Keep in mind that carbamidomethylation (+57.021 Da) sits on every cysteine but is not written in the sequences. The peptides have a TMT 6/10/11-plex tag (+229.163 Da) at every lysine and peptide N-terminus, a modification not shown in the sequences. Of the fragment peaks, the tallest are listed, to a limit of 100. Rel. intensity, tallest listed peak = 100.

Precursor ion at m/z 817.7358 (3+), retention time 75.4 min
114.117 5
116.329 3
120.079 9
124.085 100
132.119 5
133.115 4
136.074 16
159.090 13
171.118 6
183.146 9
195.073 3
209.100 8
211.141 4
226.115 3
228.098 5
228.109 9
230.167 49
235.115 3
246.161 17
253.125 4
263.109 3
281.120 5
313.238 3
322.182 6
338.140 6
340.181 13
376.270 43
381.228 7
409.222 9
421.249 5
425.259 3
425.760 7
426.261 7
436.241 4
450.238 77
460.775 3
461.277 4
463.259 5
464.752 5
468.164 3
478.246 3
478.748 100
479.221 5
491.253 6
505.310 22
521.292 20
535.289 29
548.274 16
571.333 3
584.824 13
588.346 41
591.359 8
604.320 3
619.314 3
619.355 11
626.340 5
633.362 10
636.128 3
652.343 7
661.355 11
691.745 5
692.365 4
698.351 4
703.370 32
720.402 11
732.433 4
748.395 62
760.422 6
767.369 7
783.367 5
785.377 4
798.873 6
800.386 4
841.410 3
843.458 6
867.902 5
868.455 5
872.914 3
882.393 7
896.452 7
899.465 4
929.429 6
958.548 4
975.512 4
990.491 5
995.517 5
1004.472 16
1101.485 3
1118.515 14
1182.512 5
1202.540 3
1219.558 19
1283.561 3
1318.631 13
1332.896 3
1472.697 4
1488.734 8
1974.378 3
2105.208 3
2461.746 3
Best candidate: YP(+15.99)IEHGIITNWDDM(+15.99)EK
P(correct): 40%
Precursor neutral mass: 2450.186 Da
Fragment assignments:
ion	m/z
imm. Y	136.07
imm. W	159.09
intact tag	230.17
y1	376.27
int(HGII)	421.25
y2	505.31
b8++	584.82
y3-CH4SO	588.35
a3	591.36
b3	619.36
b9-H2O++	626.34
y3	652.34
b10++	692.37
y4-CH4SO	703.37
a4	720.40
b4	748.40
y4	767.37
y5	882.39
y6-CH4SO	1004.47
y7-CH4SO	1118.52
y7	1182.51
y8-CH4SO	1219.56
y8	1283.56

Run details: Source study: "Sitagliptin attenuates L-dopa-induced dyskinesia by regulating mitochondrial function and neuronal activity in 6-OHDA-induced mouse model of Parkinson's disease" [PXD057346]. The sample was prepared from Mus musculus. The sample: run type: fraction series; material: striatum; mixed conditions: vehicle + L-dopa and sitagliptin + L-dopa; fraction: fraction 09. Digestion of the proteins employed trypsin. The spectra come from Orbitrap Exploris 240, and fragmentation was by HCD.